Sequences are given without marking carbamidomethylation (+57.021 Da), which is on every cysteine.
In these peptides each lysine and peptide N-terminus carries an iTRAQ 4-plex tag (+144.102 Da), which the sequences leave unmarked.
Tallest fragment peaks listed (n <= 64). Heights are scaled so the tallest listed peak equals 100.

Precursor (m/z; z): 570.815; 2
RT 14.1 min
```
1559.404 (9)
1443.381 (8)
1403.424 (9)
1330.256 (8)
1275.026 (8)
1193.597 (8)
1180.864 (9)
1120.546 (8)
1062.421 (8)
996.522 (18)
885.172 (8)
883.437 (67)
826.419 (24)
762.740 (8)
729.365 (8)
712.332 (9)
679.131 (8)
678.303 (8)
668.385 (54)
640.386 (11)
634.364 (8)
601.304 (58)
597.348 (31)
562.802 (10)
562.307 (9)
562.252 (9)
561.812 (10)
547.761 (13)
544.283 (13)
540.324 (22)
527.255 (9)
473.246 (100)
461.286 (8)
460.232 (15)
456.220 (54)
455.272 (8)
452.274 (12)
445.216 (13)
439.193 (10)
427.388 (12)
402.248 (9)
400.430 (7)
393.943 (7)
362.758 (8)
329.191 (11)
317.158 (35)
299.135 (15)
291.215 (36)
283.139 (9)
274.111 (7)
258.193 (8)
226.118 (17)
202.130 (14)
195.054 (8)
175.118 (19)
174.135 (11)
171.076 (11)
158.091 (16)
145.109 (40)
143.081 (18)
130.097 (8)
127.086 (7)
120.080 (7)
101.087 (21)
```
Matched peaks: [(175.118, "y1 +R"), (473.246, "y4 +P[+15.9949]GQ"), (544.283, "y5 +A"), (601.304, "y6 +G"), (729.365, "y7 +Q"), (826.419, "y8 +P"), (883.437, "y9 +G"), (258.193, "b1 +L"), (540.324, "b4 +GPQ"), (597.348, "b5 +G"), (668.385, "b6 +A"), (158.091, "y1-17"), (456.220, "y4-17"), (527.255, "y5-17"), (712.332, "y7-17"), (640.386, "a6"), (561.812, "prec-18^2"), (562.307, "prec-17^2"), (143.081, "int(P[+15.9949]G-28)"), (171.076, "int(P[+15.9949]G)"), (226.118, "int(PQ)"), (283.139, "int(GPQ)"), (299.135, "int(P[+15.9949]GQ)"), (145.109, "cleaved tag")]
Sequence: LGPQGAP[+15.9949]GQR, probability 0.70
Observed mass: 1139.615 Da

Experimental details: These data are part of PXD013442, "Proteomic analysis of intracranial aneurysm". The material is from Homo sapiens. Experimental condition: material: brain vessel tissue; groups in itraq mix: control and three intracranial aneurysm subgroups (pooled). Cleaved with trypsin. Acquisition: HCD on LTQ Orbitrap.